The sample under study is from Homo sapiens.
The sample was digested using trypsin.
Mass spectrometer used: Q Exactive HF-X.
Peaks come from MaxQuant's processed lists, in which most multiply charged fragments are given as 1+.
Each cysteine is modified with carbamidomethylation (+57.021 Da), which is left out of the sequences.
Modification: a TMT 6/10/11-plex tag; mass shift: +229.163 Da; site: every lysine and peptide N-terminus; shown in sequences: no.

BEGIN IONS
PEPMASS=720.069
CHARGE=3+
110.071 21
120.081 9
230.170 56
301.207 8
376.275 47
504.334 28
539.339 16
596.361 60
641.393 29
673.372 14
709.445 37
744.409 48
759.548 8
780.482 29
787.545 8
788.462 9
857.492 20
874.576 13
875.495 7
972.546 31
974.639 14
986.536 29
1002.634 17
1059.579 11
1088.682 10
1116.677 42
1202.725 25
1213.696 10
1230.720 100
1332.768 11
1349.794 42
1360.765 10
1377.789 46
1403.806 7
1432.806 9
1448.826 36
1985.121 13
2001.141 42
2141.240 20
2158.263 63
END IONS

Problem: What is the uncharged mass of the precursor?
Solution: Neutral mass: 2157.185 Da; formula: (m/z − 1.00728) × 3.

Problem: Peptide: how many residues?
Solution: Residue count: 16.

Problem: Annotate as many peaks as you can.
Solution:
- y1, 376.275
- y2, 504.334
- y3, 641.393
- y4, 788.462
- y5, 875.495
- y6, 972.546
- y7, 1059.579
- b1, 301.207
- b5, 673.372
- b6, 744.409
- b7, 857.492
- b8, 986.536
- imm. H, 110.071
- imm. F, 120.081
- tag ion, 230.170

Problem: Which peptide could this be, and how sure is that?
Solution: AVESGALELSPSFHQK - very strong

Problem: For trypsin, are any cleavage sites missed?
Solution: It has none.

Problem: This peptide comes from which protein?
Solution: Valine--tRNA ligase, mitochondrial (VARS2, Q5ST30), residues 494 to 509.